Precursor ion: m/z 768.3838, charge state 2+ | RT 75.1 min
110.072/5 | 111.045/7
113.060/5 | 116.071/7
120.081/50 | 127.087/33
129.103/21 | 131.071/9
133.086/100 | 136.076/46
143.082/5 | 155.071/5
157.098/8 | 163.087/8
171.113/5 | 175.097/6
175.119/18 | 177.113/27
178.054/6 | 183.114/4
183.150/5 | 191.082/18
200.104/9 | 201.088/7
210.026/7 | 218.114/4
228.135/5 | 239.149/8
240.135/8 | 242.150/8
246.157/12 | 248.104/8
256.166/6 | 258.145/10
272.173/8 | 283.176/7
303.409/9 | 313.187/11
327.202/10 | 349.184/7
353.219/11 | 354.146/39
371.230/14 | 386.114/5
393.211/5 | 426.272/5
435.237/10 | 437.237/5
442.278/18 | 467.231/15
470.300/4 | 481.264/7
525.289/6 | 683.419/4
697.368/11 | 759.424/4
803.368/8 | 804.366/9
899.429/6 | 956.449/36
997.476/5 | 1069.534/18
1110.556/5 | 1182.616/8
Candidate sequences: {"(carb)-FYLLGSDYVYPR": "probable"}
Modifications: carbamylation on the N-terminus
Theoretical neutral mass: 1534.7456 Da
Share of listed intensity explained: 40%
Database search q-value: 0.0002
From protein: Urea ABC transporter, urea binding protein UrtA (urtA, A0A0S4KYR4)
Protein positions: 201-212
Species: Candidatus Nitrospira
Precursor neutral mass: 1534.753 Da
Order taken from the database: S6-D7, Y8-V9
Peak labels:
y1: 175.119
y2: 272.173
y3: 435.237
y5: 697.368
y7: 899.429
y8: 956.449
y9: 1069.534
y10: 1182.616
b1: 191.082
b2: 354.146
b3: 467.231
a1: 163.087
LGS-18 internal: 240.135
LGS internal: 258.145
LLGS internal: 371.230
F immonium: 120.081
Y immonium: 136.076

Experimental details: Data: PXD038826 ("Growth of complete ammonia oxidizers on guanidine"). The sample under study is from Candidatus Nitrospira inopinata. Digestion was done with trypsin. The instrument was Q Exactive HF, and the fragmentation method was HCD.